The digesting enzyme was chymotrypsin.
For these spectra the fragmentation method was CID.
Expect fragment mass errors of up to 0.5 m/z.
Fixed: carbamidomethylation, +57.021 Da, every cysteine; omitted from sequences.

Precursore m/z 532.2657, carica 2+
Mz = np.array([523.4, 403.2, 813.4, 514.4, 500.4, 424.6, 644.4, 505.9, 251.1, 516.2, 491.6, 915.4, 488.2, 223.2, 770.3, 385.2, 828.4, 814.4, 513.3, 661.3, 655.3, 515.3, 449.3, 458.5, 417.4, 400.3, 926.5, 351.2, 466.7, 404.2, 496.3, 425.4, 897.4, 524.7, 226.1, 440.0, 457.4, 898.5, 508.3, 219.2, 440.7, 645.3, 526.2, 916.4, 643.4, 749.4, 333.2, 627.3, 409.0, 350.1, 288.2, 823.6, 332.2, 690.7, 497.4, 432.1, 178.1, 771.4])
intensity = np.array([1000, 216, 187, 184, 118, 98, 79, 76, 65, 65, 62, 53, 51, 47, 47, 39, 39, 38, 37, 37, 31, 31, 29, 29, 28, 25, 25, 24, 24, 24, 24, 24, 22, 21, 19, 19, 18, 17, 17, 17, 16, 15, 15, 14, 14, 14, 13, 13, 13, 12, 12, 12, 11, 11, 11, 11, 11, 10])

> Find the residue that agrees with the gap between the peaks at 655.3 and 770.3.
The gap is 115.0, which matches aspartate (D), residue mass 115.0.

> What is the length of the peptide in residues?
Peptide length = 9 residues.

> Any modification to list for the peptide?
Yes, report oxidation on M6.

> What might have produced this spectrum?
  HISVAM(ox)DKF [0.98]

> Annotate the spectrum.
223.2 [a2] | 251.1 [b2] | 523.4 [prec-H2O 2+] | 655.3 [b6] | 770.3 [b7] | 771.4 [b7 13C] | 813.4 [y7] | 814.4 [y7 13C] | 926.5 [y8]

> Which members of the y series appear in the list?
y7 and y8.